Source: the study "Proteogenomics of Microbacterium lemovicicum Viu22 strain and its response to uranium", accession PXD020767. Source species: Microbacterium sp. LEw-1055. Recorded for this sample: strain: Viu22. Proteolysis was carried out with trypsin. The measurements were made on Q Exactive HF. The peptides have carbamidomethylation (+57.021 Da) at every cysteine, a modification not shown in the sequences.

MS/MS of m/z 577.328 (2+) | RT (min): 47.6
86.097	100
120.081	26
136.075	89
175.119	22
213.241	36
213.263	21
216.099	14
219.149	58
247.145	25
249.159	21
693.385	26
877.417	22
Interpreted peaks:
175.119	y1+
693.385	y7+
247.145	b2+
219.149	a2+
86.097	imm(L/I)
120.081	imm(F)
Top hit: FVLTPGGAVHR
Chance of being right: 0.90
Not ruled out: none
Calculated mass: 1152.6404 Da | Intensity explained: 56% | Bonds covered: 3 of 10 | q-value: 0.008 | Order not fixed by the main ion series: F1-V2, L3-T4, P5-H10